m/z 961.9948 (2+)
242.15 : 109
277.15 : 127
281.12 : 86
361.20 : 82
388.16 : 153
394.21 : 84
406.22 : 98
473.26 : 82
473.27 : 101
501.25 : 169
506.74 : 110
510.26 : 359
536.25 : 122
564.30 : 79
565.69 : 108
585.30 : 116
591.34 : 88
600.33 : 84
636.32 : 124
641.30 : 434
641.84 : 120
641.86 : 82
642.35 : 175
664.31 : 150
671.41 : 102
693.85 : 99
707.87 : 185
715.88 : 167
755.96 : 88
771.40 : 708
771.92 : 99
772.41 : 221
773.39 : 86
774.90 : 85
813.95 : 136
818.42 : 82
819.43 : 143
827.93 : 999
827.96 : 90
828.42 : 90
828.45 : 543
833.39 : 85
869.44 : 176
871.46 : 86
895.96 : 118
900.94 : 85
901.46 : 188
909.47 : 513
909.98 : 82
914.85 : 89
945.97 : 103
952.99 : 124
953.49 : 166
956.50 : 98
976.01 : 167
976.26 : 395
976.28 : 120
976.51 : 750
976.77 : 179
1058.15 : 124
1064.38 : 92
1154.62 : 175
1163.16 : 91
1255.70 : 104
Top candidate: TGISAQQNRVVGAMQLYS (highly likely)
Mods: none; Molecular formula: C81H135N25O27S; Calculated mass: 1921.9680 Da; Mass error: +3.7 ppm; Order taken from the database: T1-R9, G12-A13
Ion assignments:
- int. GAMQ, 388.16
- y4, 510.26
- int. MQLY, 536.25
- y5, 641.30
- b13(2+), 641.84
- b15(2+), 771.40
- b16-17(2+), 819.43
- b16(2+), 827.93
- b17-17(2+), 900.94
- b17(2+), 909.47
- prec-18(2+), 952.99
- prec-17(2+), 953.49
- b9, 956.50
- b11, 1154.62

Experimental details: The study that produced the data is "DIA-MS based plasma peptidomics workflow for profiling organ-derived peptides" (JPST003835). Material from Mus musculus was analysed. Conditions of this sample: material: cerebellum; extract: endogenous peptide extract. Digestion enzyme: none used. The measurements were made on timsTOF HT.